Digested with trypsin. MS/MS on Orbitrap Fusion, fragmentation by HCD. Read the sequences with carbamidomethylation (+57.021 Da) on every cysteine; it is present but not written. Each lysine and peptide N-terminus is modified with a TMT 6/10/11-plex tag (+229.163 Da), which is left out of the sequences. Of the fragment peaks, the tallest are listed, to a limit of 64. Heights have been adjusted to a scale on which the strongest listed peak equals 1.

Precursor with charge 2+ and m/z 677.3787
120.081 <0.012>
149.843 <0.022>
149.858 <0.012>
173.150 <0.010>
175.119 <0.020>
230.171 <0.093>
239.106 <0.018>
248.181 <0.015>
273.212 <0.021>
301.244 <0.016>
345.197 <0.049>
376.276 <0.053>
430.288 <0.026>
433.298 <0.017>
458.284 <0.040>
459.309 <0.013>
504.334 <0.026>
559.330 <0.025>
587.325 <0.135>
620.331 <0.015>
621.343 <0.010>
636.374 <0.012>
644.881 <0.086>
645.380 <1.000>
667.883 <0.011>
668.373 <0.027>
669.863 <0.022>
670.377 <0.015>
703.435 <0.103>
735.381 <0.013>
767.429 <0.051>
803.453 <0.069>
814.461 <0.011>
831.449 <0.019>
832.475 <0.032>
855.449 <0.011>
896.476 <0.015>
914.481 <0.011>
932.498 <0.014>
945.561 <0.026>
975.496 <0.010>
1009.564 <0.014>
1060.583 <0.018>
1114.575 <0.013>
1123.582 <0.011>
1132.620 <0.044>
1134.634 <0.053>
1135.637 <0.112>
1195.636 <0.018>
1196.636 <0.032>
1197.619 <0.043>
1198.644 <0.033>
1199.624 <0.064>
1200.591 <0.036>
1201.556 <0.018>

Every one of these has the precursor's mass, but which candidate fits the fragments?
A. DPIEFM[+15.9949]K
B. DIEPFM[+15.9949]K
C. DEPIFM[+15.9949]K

Result: B, DIEPFM[+15.9949]K. Matched b and y ions by option: 5 for A, 9 for B and 5 for C.

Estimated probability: 0.99
Peak labels: 120.081 (immonium F), 230.171 (cleaved tag), 345.197 (b1), 376.276 (y1), 430.288 (a2), 458.284 (b2), 559.330 (a3), 587.325 (b3), 645.380 (parent-CH4SO^2), 668.373 (parent-H2O^2), 670.377 (y3), 703.435 (y4-CH4SO), 767.429 (y4), 803.453 (a5), 831.449 (b5), 832.475 (y5-CH4SO), 896.476 (y5), 914.481 (b6-CH4SO), 945.561 (y6-CH4SO), 1009.564 (y6)